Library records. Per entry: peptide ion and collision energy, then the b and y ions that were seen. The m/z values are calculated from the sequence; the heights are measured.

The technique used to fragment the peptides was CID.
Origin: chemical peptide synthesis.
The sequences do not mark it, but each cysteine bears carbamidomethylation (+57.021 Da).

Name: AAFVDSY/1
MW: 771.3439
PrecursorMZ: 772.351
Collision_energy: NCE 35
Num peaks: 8
269.113 3 y2
290.150 24 b3
384.140 3 y3
389.218 36 b4
483.209 12 y4
504.245 49 b5
591.277 100 b6
630.277 31 y5

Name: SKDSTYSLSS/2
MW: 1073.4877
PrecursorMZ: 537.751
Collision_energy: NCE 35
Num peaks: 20
193.082 19 y2
216.134 12 b2
306.166 4 y3
331.161 2 b3
341.656 1 b6++
385.172 4 b7++
393.198 17 y4
418.193 8 b4
441.714 7 b8++
485.230 66 b9++
494.235 17 y9++
519.241 100 b5
556.261 14 y5
657.309 8 y6
682.304 45 b6
744.341 2 y7
769.336 16 b7
859.368 11 y8
882.420 74 b8
969.452 23 b9

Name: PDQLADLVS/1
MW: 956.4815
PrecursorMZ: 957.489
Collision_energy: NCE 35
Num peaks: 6
341.146 5 b3
454.230 6 b4
525.267 10 b5
640.294 39 b6
753.378 35 b7
852.446 100 b8

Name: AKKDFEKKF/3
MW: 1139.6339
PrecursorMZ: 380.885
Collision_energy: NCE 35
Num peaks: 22
166.086 13 y1
200.139 8 b2
211.642 3 y3++
222.134 7 b4++
294.181 6 y2
295.668 5 b5++
328.234 4 b3
349.697 100 y5++
360.190 12 b6++
407.211 6 y6++
422.276 11 y3
424.237 5 b7++
443.261 23 b4
471.258 75 y7++
488.285 25 b8++
535.306 19 y8++
551.319 5 y4
590.330 1 b5
698.387 4 y5
719.372 4 b6
813.414 3 y6
847.467 4 b7